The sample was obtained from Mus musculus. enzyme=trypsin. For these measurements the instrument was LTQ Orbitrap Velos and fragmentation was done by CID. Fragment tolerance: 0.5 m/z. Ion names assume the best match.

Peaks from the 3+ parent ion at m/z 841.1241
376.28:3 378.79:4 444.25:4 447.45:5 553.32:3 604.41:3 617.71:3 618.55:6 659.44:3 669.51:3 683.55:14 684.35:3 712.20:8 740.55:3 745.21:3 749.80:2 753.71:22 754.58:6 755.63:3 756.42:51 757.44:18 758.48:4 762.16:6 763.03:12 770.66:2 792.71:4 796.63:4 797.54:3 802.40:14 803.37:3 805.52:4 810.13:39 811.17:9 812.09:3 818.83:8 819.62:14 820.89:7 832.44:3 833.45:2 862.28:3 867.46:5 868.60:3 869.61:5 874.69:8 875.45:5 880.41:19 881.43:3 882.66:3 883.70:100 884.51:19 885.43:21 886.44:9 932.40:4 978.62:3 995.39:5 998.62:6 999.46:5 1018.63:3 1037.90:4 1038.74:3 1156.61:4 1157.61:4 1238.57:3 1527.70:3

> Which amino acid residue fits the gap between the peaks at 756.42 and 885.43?
Gap of 129.01 observed, consistent with residue mass 129.04 for glutamate (E).

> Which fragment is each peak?
y1 +K[TMT6plex] = 376.28, y2 +A = 447.45, y4 +PD = 659.44, y5 +P = 756.42, y5 2+ = 378.79, y6 +E = 885.43, y7 +I = 998.62, y9 +GT = 1156.61, b10 2+ = 683.55, b13 2+ +GTI = 818.83, b14 2+ +E = 883.70, y6-H2O = 867.46, b12-H2O 2+ = 753.71, b13-H2O 2+ = 810.13, y5 iso1 = 757.44, y6-H2O iso1 = 868.60, y6 iso1 = 886.44

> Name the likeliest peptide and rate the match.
{"[TMT6plex]-NVVGQHLQEMGTIEPPDAK[TMT6plex]": 0.99}

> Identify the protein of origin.
SUN domain-containing protein 1 (Sun1, Q9D666), residues 538 to 556.

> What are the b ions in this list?
b10, b13 and b14.